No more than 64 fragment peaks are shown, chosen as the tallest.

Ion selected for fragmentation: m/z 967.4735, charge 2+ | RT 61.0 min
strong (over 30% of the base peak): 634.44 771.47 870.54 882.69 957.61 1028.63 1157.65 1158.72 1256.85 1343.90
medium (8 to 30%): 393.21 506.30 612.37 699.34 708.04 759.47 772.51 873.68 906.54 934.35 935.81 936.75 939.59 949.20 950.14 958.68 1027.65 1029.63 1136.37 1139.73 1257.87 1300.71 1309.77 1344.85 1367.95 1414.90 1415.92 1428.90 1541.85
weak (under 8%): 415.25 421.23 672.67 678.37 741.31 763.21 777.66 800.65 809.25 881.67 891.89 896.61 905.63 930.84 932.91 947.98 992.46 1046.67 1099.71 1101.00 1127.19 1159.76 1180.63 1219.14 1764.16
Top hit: GIFSDASVEASVHQLMSR (high, 99%)
Molecular formula: C82H132N24O28S
Theoretical neutral mass: 1932.9364 Da
Error: -2.0 ppm
Share of listed intensity explained: 71%
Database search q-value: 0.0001
Source protein: NAD-specific glutamate dehydrogenase (Tb09.160.4310, Q38EX6)
Residues: 42-59
Species: Trypanosoma brucei
Measured neutral mass: 1932.932 Da
Stretches of unproven order: G1-I2, S4-D5, M16-R18
Peak assignments:
393.21 y3
506.30 y4
634.44 y5
672.67 y12^2
678.37 b7
708.04 y13^2
759.47 b8-18
771.47 y6
772.51 y6+i
777.66 b8
809.25 y15^2
870.54 y7
873.68 y16-18^2
882.69 y16^2
906.54 b9
957.61 y8
1028.63 y9
1029.63 y9+i
1046.67 b11-18
1139.73 y10-18
1157.65 y10
1158.72 y10+i
1256.85 y11
1257.87 y11+i
1300.71 b13
1343.90 y12
1344.85 y12+i
1414.90 y13
1415.92 y13+i
1428.90 b14
1541.85 b15

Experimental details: The sample analysed here came from Trypanosoma brucei brucei TREU927. Sample conditions: strain: TREU927; material: affinity-purified mitoribosomal small subunit assembly intermediate. The enzyme used for digestion was trypsin. Data acquired on LTQ Orbitrap Elite. Expect fragment mass errors of up to 0.5 m/z.